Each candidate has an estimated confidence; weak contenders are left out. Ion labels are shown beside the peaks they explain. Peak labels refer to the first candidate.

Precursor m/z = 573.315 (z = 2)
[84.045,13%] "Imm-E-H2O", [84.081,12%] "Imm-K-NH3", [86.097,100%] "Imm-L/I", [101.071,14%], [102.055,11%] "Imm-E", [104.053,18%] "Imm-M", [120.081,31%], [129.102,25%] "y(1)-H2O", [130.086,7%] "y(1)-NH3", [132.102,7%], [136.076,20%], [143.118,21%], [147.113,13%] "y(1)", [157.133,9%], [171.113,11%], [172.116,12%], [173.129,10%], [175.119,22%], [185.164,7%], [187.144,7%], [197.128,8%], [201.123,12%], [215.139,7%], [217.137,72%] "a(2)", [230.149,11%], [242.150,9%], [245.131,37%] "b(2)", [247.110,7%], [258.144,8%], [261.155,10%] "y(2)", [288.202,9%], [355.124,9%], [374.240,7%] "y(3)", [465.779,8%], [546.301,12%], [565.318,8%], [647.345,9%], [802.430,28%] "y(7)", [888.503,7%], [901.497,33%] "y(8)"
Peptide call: MLVGEELLNK
Match confidence: firm
Mods: none
Elemental formula: C50H88N12O16S
Theoretical neutral mass: 1144.6162 Da
Explained intensity: 57%
Bonds covered: 5 of 9
Residues the ladder does not order: M1-L2, G4-L7

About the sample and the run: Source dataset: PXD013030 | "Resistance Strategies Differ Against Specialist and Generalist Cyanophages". The sample: organism: Synechococcus; treatment: cyanophage infection. Proteins were proteolysed with trypsin. Setup: Q Exactive, HCD.